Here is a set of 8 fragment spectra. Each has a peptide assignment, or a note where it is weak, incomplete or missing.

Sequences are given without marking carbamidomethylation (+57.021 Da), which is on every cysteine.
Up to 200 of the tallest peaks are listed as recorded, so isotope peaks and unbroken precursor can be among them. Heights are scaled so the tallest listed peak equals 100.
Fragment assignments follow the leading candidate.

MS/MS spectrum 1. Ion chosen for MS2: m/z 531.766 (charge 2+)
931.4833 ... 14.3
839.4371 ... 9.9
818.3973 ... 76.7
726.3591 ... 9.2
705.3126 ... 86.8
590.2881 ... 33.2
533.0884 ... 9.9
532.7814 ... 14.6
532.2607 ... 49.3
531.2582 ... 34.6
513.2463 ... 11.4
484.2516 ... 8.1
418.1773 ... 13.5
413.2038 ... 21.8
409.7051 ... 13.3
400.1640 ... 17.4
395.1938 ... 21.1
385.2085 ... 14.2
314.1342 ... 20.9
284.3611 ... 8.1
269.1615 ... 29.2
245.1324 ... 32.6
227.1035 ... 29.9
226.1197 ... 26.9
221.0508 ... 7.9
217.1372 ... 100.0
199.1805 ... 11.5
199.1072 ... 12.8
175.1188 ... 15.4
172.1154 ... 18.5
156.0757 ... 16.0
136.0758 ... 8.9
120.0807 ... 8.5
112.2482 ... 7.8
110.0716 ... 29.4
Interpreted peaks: 175.1188 (y1 +R), 590.2881 (y4 +MHF), 705.3126 (y5 +D), 818.3973 (y6 +I), 409.7051 (y6++), 931.4833 (y7 +L), 245.1324 (b2 +ML), 217.1372 (a2), 110.0716 (imm(H)), 120.0807 (imm(F))
Peptide call: MLIDMHFR, 0.99
Monoisotopic mass: 1061.5150 Da
Bonds covered: 5 of 7
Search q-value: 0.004
Organism: Homo sapiens
Cleavage: one end was not made by the enzyme

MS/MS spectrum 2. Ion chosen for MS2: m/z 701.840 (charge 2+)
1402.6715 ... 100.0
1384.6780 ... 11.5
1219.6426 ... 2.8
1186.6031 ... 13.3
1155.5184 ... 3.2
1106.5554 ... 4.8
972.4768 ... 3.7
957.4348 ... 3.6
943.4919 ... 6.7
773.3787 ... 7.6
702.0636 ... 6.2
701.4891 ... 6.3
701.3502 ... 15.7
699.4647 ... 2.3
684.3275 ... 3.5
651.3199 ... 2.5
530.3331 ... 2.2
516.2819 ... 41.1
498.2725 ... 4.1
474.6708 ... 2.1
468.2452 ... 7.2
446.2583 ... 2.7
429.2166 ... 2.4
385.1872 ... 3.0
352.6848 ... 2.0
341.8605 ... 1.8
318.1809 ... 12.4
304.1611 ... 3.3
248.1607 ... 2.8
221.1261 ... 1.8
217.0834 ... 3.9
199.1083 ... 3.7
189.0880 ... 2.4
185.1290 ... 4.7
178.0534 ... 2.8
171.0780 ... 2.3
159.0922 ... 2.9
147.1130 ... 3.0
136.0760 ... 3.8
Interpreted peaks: 147.1130 (y1 +K), 248.1607 (y2 +T), 446.2583 (y4 +PT), 972.4768 (y8), 1186.6031 (y10 +TL), 651.3199 (y11++ +D), 217.0834 (b2 +TD), 957.4348 (b8), 1155.5184 (b10 +PT), 189.0880 (a2), 1402.6715 (prec)
Peptide call: TDTLEDLFPTTK plus a sodium ion in place of a proton (+21.982 Da), site not determined, 0.40

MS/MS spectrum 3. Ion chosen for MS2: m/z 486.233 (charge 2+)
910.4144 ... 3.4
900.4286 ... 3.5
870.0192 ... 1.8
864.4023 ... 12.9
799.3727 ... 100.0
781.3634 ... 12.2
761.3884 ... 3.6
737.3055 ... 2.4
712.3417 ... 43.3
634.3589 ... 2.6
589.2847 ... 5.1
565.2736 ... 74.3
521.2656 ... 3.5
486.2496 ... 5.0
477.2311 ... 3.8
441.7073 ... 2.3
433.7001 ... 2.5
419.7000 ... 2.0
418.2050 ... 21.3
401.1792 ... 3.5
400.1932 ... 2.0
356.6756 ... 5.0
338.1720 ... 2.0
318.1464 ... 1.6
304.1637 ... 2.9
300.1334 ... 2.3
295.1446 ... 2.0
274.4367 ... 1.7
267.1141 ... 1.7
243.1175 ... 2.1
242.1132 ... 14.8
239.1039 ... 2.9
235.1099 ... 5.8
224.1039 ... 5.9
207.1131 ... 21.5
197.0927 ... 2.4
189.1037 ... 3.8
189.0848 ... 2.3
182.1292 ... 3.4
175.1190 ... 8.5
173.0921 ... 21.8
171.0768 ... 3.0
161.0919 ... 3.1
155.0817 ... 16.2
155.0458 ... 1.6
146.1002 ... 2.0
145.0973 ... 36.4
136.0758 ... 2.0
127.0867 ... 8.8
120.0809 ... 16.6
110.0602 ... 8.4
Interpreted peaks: 175.1190 (y1 +R), 304.1637 (y2 +E), 418.2050 (y3 +N), 565.2736 (y4 +F), 712.3417 (y5 +F), 356.6756 (y5++), 799.3727 (y6 +S), 400.1932 (y6++), 900.4286 (y7 +T), 173.0921 (b2 +AT), 401.1792 (y3-NH3), 781.3634 (y6-H2O), 441.7073 (y7-H2O++), 155.0817 (b2-H2O), 242.1132 (b3-H2O), 145.0973 (a2), 477.2311 (prec-H2O++), 207.1131 (internal-SF-CO), 235.1099 (internal-SF), 295.1446 (internal-FF), 120.0809 (imm(F)), 146.1002 (a2 M+1), 243.1175 (b3-H2O M+1)
Peptide call: ATSFFNER, 0.99
Monoisotopic mass: 970.4508 Da
Bonds covered: 7 of 7
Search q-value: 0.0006
Organism: Homo sapiens
Cleavage: one end was not made by the enzyme

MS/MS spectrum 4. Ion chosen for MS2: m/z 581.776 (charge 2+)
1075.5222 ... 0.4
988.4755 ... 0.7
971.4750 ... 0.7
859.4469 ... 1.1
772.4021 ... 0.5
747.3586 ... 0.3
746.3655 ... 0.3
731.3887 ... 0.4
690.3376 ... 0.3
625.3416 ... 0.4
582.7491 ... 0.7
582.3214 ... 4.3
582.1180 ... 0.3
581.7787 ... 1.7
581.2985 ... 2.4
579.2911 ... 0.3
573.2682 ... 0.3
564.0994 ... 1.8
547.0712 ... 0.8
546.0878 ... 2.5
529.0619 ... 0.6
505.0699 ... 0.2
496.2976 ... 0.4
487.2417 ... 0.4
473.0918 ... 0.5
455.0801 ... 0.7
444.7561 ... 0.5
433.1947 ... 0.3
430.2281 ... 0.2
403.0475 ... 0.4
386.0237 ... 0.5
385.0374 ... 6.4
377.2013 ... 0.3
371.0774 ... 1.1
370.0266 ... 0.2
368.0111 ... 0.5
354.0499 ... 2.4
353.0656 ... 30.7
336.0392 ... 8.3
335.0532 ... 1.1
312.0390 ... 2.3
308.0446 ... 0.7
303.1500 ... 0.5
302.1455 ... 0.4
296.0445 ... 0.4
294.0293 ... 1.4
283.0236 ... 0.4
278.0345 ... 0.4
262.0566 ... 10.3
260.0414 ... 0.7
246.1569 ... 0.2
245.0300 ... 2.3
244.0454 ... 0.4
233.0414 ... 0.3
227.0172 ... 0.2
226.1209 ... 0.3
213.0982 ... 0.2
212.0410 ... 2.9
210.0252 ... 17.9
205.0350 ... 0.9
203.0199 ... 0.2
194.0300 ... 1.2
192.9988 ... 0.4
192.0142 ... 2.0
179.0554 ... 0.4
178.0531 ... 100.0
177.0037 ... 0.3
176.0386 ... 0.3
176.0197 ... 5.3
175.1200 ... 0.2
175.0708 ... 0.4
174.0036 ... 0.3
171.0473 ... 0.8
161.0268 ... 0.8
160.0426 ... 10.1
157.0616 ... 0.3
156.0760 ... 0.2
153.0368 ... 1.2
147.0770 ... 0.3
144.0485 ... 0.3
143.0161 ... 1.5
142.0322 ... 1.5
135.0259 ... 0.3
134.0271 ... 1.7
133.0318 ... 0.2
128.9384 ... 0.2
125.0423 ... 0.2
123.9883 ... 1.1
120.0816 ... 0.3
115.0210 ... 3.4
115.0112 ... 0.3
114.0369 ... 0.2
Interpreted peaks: 175.1200 (y1 +R), 246.1569 (y2 +A), 496.2976 (y4 +HI), 625.3416 (y5 +E), 772.4021 (y6 +F), 859.4469 (y7 +S), 430.2281 (y7++), 988.4755 (y8 +E), 1075.5222 (y9 +S), 175.0708 (b2 +SS), 971.4750 (y8-NH3), 157.0616 (b2-H2O), 147.0770 (a2), 573.2682 (prec-NH3++), 581.7787 (prec++), 120.0816 (imm(F))
Peptide call: SSESFEHIAR, 0.55

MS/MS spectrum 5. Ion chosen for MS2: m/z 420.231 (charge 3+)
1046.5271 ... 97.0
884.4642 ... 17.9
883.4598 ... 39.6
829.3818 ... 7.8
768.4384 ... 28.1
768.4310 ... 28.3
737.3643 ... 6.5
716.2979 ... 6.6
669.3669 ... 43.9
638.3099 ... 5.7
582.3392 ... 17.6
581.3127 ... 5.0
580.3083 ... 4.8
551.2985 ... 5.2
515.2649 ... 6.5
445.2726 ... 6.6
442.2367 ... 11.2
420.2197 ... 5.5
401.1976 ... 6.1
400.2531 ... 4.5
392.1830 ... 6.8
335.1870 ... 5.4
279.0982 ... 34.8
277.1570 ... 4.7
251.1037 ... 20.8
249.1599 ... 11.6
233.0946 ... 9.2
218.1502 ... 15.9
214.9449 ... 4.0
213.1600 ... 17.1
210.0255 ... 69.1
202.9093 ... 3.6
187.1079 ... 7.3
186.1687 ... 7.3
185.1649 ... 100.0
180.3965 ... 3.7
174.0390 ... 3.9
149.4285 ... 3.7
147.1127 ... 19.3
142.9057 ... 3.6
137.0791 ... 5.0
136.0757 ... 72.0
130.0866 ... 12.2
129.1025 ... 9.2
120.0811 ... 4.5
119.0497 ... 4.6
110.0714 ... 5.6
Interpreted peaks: 147.1127 (y1 +K), 218.1502 (y2 +A), 445.2726 (y4 +NI), 582.3392 (y5 +H), 669.3669 (y6 +S), 335.1870 (y6++), 768.4384 (y7 +V), 883.4598 (y8 +D), 442.2367 (y8++), 1046.5271 (y9 +Y), 580.3083 (y10++ +I), 213.1600 (b2 +VI), 129.1025 (y1-H2O), 130.0866 (y1-NH3), 185.1649 (a2), 187.1079 (internal-VS), 249.1599 (internal-IY-CO), 251.1037 (internal-YD-CO), 277.1570 (internal-IY), 279.0982 (internal-YD), 392.1830 (internal-IYD), 110.0714 (imm(H)), 136.0757 (imm(Y)), 137.0791 (imm(Y) M+1), 186.1687 (a2 M+1), 884.4642 (y8 M+1)
Peptide call: VIYDVSHNIAK, 0.99
Monoisotopic mass: 1257.6717 Da
Bonds covered: 9 of 10
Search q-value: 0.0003
Organism: Homo sapiens
Cleavage: one end was not made by the enzyme

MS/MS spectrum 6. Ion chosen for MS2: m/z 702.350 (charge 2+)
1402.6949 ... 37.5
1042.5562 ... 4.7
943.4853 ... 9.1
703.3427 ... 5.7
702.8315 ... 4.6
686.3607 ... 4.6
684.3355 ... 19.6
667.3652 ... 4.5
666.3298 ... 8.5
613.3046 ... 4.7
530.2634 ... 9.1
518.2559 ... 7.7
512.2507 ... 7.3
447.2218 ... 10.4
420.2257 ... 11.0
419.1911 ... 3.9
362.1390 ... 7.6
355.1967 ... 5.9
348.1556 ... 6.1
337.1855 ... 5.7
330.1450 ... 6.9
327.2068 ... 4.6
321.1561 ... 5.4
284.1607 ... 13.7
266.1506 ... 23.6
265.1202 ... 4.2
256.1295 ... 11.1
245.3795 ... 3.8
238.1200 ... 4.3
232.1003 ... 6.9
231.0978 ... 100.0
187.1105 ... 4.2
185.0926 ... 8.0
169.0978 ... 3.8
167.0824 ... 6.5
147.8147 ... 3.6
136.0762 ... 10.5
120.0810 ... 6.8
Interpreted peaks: 231.0978 (y2 +PD), 362.1390 (y3 +M), 686.3607 (b6), 943.4853 (b9 +SGI), 1042.5562 (b10 +V), 613.3046 (y6-H2O), 232.1003 (y2 M+1)
Peptide call: VLECLASGIVMPD, 0.75

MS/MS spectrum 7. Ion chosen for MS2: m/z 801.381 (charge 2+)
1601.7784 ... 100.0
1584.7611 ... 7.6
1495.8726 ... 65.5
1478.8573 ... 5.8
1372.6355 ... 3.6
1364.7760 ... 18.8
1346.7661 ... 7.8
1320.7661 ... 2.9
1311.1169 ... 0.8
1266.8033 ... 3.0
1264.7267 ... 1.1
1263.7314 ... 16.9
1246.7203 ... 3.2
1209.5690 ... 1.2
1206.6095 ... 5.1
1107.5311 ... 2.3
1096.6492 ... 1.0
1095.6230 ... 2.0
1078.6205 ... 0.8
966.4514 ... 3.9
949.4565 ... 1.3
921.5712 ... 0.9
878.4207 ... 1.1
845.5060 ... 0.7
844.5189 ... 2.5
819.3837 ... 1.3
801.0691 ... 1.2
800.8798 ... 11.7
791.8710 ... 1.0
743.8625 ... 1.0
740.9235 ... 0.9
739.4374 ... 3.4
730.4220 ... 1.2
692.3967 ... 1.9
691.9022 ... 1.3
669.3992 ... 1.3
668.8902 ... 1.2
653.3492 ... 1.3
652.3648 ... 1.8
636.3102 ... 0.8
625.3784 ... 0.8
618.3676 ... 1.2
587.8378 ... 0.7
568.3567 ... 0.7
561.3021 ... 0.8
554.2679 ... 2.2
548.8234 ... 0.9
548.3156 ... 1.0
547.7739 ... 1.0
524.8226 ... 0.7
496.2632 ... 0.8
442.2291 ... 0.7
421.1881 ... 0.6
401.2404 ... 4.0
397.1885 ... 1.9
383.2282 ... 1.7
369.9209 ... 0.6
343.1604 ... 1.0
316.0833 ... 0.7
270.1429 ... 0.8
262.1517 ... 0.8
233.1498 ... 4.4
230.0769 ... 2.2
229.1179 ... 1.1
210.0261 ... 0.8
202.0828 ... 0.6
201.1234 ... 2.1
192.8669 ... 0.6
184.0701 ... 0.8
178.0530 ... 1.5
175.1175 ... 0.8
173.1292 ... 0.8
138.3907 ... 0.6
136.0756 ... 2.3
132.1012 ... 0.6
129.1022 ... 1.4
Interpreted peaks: 175.1175 (y1 +R), 262.1517 (y2 +S), 561.3021 (y5 +ELG), 819.3837 (y7 +EE), 966.4514 (y8 +F), 547.7739 (y9++ +K), 1209.5690 (y10 +D), 1372.6355 (y11 +Y), 229.1179 (b2 +DL), 201.1234 (a2), 791.8710 (prec-H2O++), 800.8798 (prec++), 136.0756 (imm(Y))
Peptide call: DLYDKFEEELGSR picked at isotope +1, 0.80

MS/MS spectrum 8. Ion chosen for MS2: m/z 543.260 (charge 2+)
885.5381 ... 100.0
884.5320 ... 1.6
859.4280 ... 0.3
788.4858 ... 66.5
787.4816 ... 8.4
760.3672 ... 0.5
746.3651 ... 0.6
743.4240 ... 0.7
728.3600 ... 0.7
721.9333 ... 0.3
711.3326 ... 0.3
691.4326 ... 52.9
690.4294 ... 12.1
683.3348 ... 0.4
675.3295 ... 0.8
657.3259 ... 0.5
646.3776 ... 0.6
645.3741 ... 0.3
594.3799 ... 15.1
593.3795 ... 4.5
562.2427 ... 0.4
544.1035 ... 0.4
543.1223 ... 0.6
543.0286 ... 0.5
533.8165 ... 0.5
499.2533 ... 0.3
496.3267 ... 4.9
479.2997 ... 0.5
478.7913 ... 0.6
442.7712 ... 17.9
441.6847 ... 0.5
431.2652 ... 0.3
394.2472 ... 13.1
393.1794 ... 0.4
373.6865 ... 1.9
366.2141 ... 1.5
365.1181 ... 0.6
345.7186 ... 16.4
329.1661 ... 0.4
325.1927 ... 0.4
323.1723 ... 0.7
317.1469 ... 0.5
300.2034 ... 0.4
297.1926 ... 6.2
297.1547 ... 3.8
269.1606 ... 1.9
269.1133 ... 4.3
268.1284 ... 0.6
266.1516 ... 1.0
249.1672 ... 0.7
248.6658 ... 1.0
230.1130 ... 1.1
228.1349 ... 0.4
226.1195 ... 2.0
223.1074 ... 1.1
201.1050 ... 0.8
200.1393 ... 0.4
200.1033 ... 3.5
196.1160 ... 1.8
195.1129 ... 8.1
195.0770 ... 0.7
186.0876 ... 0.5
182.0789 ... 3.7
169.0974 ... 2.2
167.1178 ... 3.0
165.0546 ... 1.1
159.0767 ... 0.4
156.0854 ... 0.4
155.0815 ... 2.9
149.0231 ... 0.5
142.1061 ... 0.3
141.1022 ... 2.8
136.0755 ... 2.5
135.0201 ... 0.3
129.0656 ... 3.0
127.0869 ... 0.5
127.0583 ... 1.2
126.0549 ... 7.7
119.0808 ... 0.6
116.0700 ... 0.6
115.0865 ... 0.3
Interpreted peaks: 182.0789 (y1 +Y), 269.1133 (y2 +S), 230.1130 (b2 +TQ), 317.1469 (b3 +S), 562.2427 (b6 +SAS), 675.3295 (b7 +L), 746.3651 (b8 +A), 393.1794 (y4-H2O), 657.3259 (b7-H2O), 728.3600 (b8-H2O), 136.0755 (imm(Y))
Peptide call: TQSSASLAASY, 0.60

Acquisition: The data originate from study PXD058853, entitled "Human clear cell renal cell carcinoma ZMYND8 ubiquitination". Species: Homo sapiens. The study asks how the ubiquitin ligase adaptor SPOP modifies ZMYND8 in clear cell renal cell carcinoma and drives mTOR inhibitor resistance. For this dataset, tagged ZMYND8 was co-expressed with ubiquitin and SPOP in 293T cells and immunopurified (anti-HA or anti-Flag) to map ubiquitination sites. Digestion of the proteins employed trypsin. The peptides were measured on LTQ Orbitrap Elite. Fragments with a clear isotope pattern were recalculated as singly charged ions.